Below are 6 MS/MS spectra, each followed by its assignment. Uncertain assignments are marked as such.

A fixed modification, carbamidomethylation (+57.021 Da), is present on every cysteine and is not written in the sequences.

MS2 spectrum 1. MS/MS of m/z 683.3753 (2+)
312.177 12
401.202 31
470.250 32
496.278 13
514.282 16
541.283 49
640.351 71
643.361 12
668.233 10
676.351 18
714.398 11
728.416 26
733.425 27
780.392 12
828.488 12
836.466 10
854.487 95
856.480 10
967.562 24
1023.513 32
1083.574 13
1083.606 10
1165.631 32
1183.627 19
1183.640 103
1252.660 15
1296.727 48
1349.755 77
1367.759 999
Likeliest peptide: LSSMK[hydroxyisobutyryl]FKDPVK
Confidence: 0.35
Also possible: -
Marked peaks: 733.425 is y6, 1165.631 is y9 +SMK[hydroxyisobutyryl], 1252.660 is y10 +S, 780.392 is b6, 1023.513 is b8 +KD

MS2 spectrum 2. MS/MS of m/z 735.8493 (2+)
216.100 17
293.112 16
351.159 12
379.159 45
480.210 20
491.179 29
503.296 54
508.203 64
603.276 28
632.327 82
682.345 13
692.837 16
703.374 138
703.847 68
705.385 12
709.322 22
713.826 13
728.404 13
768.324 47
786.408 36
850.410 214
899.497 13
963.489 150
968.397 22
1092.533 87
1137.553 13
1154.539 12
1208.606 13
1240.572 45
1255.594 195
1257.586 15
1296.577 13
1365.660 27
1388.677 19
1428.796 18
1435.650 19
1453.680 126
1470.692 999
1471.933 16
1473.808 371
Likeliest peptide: SQYEIM[Oxidation]AEK[hydroxyisobutyryl]NR
Confidence: 0.90
Also possible: -
Precursor mass error: +1.4 ppm
Marked peaks: 503.296 is y3 +K[hydroxyisobutyryl]NR, 632.327 is y4 +E, 703.374 is y5 +A, 850.410 is y6 +M[Oxidation], 963.489 is y7 +I, 1092.533 is y8 +E, 1255.594 is y9 +Y, 216.100 is b2 +SQ, 379.159 is b3 +Y, 508.203 is b4 +E, 768.324 is b6 +IM[Oxidation], 968.397 is b8 +AE, 1296.577 is b10 +K[hydroxyisobutyryl]N, 786.408 is y6-CH4SO, 899.497 is y7-CH4SO, 1365.660 is y10-H2O, 491.179 is b4-NH3, 603.276 is b5-H2O, 351.159 is a3, 480.210 is a4, 703.847 is parent-CH4SO++, 1470.692 is parent

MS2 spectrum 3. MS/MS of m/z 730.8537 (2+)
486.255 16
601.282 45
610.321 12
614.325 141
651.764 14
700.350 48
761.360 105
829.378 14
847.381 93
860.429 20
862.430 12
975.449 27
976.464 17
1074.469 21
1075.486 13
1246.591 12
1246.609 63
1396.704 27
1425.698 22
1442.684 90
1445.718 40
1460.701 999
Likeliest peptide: VDGK[hydroxyisobutyryl]DVM[Oxidation]PEVNR
Confidence: 0.40
Also possible: -
Marked peaks: 614.325 is y5, 761.360 is y6 +M[Oxidation], 860.429 is y7 +V, 975.449 is y8 +D, 1246.609 is y10 +GK[hydroxyisobutyryl], 486.255 is b4, 601.282 is b5 +D, 700.350 is b6 +V, 847.381 is b7 +M[Oxidation], 829.378 is b7-H2O, 1460.701 is parent

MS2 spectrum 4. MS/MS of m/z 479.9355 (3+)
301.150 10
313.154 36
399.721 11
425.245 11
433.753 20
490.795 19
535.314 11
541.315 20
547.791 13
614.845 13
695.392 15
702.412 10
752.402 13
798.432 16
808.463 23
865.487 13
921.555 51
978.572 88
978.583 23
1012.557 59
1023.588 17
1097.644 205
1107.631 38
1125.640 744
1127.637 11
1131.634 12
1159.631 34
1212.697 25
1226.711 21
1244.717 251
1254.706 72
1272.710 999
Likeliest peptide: KHTGGK[hydroxyisobutyryl]ILGFFF
Confidence: 0.60
Also possible: K[hydroxyisobutyryl]HTGGKILGFFF 0.25
These differ only in where the modification sits.
Marked peaks (top candidate): 313.154 is y2 +FF, 808.463 is b7, 921.555 is b8 +L, 978.572 is b9 +G, 1125.640 is b10 +F, 1272.710 is b11 +F, 1107.631 is b10-H2O, 1254.706 is b11-H2O, 1097.644 is a10, 1244.717 is a11

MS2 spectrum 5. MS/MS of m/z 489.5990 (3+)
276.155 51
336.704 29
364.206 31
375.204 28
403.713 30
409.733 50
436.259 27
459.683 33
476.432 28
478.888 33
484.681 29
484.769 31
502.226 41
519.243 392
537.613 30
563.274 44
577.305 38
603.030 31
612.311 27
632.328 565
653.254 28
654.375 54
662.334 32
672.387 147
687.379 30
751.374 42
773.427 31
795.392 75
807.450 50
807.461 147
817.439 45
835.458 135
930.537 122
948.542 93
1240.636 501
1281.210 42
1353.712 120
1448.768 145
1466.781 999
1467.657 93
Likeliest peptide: LKK[hydroxyisobutyryl]DTYLENEK
Confidence: 0.50
Also possible: LK[hydroxyisobutyryl]KDTYLENEK 0.40
These differ only in where the modification sits.
Marked peaks (top candidate): 276.155 is y2 +EK, 519.243 is y4 +EN, 632.328 is y5 +L, 795.392 is y6 +Y, 1353.712 is y10, 672.387 is b5, 336.704 is b5++, 835.458 is b6 +Y, 948.542 is b7 +L, 654.375 is b5-H2O, 817.439 is b6-H2O, 930.537 is b7-H2O, 807.461 is a6, 1466.781 is parent

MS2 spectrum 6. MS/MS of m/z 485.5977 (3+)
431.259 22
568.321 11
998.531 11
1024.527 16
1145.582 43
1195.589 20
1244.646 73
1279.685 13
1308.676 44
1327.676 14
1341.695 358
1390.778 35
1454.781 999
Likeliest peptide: LPVM[Oxidation]VW[Dioxidation]IHGGGLK
Confidence: 0.85
Also possible: -
Precursor mass error: -2.7 ppm
Marked peaks: 431.259 is y5, 568.321 is y6 +H, 998.531 is y9 +VW[Dioxidation]I, 1145.582 is y10 +M[Oxidation], 1244.646 is y11 +V, 1341.695 is y12 +P, 1024.527 is b8, 1195.589 is b11 +GGG, 1308.676 is b12 +L, 1454.781 is parent

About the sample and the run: Species: Mus musculus. Digested with trypsin. Mass spectrometer: timsTOF Pro. Fragments with a clear isotope pattern were recalculated as singly charged ions.